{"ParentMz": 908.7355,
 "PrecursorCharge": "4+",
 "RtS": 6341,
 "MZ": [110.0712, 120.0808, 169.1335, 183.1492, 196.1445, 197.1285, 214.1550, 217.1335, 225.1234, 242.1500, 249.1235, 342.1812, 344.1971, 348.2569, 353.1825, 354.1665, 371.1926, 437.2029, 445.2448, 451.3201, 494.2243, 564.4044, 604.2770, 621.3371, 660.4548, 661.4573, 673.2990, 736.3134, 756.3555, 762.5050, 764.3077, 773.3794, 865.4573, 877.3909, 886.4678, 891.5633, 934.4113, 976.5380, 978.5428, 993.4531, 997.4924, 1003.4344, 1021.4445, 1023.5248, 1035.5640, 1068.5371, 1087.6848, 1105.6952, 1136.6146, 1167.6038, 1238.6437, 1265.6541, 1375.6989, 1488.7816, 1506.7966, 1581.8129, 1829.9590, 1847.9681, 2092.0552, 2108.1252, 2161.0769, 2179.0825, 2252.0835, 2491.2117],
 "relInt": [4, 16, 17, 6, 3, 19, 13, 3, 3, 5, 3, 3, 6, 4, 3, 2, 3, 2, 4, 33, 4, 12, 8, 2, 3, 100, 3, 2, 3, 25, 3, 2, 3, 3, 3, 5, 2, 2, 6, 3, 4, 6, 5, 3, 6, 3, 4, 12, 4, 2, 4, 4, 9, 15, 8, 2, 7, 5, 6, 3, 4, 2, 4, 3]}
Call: QIETGPFLEAVAHLPPFFDC[+57.0215]LGSPVFTPIK[+304.2071] (0.90)
Mods: carbamidomethylation on C20 and a TMTpro tag on K30 | Elemental formula: C166[13C]7H260N36[15N]2O45S | Theoretical neutral mass: 3630.9121 Da | Precursor error: +0.2 ppm | Explained intensity: 81% | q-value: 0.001 | From protein: Glycolipid transfer protein (GLTP, B0BNM9) | Position in protein: 17-46 | Measured neutral mass: 3630.913 Da | Order not shown by the fragments: Q1-I2, T4-F7, E9-L14, P15-F17, F18-S23, P24-F26
Fragment assignments:
661.4573,y3
451.3201,y1
762.5050,y4
197.1285,PV internal
169.1335,PV-CO internal
120.0808,immonium F
1488.7816,b14-H2O
214.1550,a2
1105.6952,y7
564.4044,y2
1375.6989,b13-H2O
604.2770,PPFFD internal
1506.7966,b14
1829.9590,b17-H2O
2092.0552,b19-H2O
344.1971,PVF internal
891.5633,y5-H2O
242.1500,b2
1847.9681,b17
445.2448,PVFT internal
110.0712,immonium H
1087.6848,y7-H2O
2252.0835,b20-H2O
1238.6437,b12-H2O
997.4924,b9-H2O
353.1825,b3-H2O
764.3077,PPFFDC[+57.0215] internal
756.3555,b7-NH3
371.1926,b3
1068.5371,b10-H2O
2108.1252,y16-H2O
342.1812,PPF internal
249.1235,FT internal
225.1234,b2-NH3
886.4678,b8
354.1665,b3-NH3
773.3794,b7
1167.6038,b11-H2O

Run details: This one is from Rattus norvegicus. Sample conditions: material: hippocampus; time: young adult (8 weeks old at start); tmt mix: ethanol gavage and water gavage rats; fraction: 12. Digestion protease: trypsin. Spectra from Q Exactive HF.